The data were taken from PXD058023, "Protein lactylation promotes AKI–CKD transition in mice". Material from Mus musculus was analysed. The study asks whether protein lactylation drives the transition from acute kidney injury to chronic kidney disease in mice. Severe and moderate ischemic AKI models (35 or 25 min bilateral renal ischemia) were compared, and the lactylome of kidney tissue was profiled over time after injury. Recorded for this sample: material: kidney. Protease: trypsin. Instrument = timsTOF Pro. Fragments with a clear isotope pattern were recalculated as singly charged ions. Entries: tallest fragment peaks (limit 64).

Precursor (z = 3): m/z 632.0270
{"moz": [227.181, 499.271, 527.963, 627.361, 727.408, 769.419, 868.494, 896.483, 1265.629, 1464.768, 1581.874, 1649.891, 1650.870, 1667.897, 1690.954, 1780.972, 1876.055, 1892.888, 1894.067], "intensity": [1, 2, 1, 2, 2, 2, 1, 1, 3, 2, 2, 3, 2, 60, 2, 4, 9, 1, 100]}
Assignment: LISQK[hydroxyisobutyryl]QLEVVHTLDGK
Certainty: tentative, 40%
Precursor neutral mass: 1893.059 Da
Ion assignments: y9++ = 499.271, y7+ = 769.419, y8+ = 868.494, y14-H2O+ = 1649.891, y14-NH3+ = 1650.870, y14+ = 1667.897, b14+ = 1690.954, y15+ = 1780.972, precursor+ = 1894.067